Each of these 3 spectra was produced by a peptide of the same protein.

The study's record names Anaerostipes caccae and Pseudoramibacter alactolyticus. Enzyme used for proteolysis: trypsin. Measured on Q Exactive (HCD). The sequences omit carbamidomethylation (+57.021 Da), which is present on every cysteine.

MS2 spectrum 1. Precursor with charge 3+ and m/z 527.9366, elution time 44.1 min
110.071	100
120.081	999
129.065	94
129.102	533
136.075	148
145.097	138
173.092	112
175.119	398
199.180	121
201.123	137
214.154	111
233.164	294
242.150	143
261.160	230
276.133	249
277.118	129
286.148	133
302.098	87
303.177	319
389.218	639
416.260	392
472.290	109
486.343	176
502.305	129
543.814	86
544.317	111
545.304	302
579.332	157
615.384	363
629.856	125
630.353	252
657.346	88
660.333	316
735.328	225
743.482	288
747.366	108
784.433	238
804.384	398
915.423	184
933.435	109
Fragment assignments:
175.119	y1 +R
303.177	y2 +Q
416.260	y3 +I
545.304	y4 +E
660.333	y5 +N[+0.9840]
747.366	y6 +S
804.384	y7 +G
933.435	y8 +E
261.160	b2 +IF
389.218	b3 +Q
502.305	b4 +I
286.148	y2-17
915.423	y8-18
233.164	a2
214.154	int QI-28
242.150	int QI
276.133	int FQ
277.118	int FE
120.081	F immonium
Interpretation: IFQIFEGSN[+0.9840]EIQR, probability 0.99

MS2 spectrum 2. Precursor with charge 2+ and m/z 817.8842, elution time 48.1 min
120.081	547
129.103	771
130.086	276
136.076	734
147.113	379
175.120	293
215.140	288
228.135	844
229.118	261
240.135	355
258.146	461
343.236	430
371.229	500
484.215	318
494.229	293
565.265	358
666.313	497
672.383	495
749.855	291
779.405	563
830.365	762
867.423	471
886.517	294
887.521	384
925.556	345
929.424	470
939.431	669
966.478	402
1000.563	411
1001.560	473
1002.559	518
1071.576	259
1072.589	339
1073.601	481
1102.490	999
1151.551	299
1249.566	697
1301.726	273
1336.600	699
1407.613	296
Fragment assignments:
147.113	y1 +K
494.229	y4 +MTD
565.265	y5 +A
666.313	y6 +T
779.405	y7 +I
939.431	y8 +C
1102.490	y9 +Y
1249.566	y10 +F
1336.600	y11 +S
1407.613	y12 +A
228.135	b3 +GGI
129.103	y1-18
130.086	y1-17
215.140	int IT
120.081	F immonium
136.076	Y immonium
Interpretation: GGIASFYCITAMTDK, probability 0.99

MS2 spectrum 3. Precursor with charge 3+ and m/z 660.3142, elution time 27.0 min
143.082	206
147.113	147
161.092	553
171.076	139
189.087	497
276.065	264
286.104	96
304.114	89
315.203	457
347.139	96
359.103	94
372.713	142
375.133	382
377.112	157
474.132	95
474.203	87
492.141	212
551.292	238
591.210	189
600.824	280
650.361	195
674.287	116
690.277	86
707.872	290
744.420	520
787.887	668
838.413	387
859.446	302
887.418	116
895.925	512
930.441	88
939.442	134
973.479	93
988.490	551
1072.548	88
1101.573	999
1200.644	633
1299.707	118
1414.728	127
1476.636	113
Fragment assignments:
147.113	y1 +K
315.203	y3 +PA
744.420	y6 +CRI
372.713	y6(2+)
859.446	y7 +D
988.490	y8 +E
1101.573	y9 +L
551.292	y9(2+)
1200.644	y10 +V
600.824	y10(2+)
1299.707	y11 +V
650.361	y11(2+)
1414.728	y12 +D
707.872	y12(2+)
787.887	y13(2+) +C
838.413	y14(2+) +T
895.925	y15(2+) +N[+0.9840]
939.442	y16(2+) +S
189.087	b2 +TS
304.114	b3 +N[+0.9840]
887.418	y15-17(2+)
930.441	y16-18(2+)
171.076	b2-18
286.104	b3-18
161.092	a2
276.065	int CD
359.103	int N[+0.9840]TC-18
375.133	int CDV
377.112	int N[+0.9840]TC
474.203	int CDVV
492.141	int N[+0.9840]TCD
Interpretation: TSN[+0.9840]TCDVVLEDCRIPAK, probability 0.99

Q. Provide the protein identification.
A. Acyl-CoA dehydrogenase, C-terminal domain protein (ANACAC_01346, B0MCQ4, Anaerostipes caccae).

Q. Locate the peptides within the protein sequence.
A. GGIASFYCITAMTDK (158-172), TSNTCDVVLEDCRIPAK (204-220), IFQIFEGSNEIQR (356-368).

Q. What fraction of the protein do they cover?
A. covered=45; length=378 residues; coverage=12%